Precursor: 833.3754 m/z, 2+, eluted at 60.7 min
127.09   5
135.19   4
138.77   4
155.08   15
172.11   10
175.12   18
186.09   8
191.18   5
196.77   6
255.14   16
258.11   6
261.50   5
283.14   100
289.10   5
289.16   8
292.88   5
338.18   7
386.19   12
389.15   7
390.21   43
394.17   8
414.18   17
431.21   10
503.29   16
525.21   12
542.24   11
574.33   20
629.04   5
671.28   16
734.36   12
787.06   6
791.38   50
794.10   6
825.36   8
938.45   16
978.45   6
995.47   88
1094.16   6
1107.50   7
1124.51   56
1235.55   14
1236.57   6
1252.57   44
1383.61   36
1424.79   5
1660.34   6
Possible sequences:
- PGQMQEGFGC(+57.02)AITNR (prob. 99%)
Modified residues: carbamidomethylation on C10
Molecular formula: C68H108N22O23S2
Precursor mass error: -2.2 ppm
Matched intensity: 85%
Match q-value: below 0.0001
Precursor neutral mass: 1664.736 Da
Ion assignments:
283.14  b3
995.47  y9
1124.51  y10
791.38  y7
1252.57  y11
390.21  y3
1383.61  y12
574.33  y5
175.12  y1
414.18  b4
938.45  y8
255.14  a3
671.28  b6
503.29  y4
155.08  b2
1235.55  y11-NH3
386.19  a4
525.21  b5-NH3
734.36  y6
542.24  b5
186.09  int. GQ
289.16  y2
389.15  int. MQE
258.11  int. QE
978.45  y9-NH3
289.10  int. GC(+57.02)A
127.09  a2

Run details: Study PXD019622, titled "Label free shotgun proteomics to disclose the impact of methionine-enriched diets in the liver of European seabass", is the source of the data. Species: Dicentrarchus labrax. Conditions of this sample: material: liver; time: 85 days of feeding. Digestion protease: trypsin. Data were collected on Q Exactive.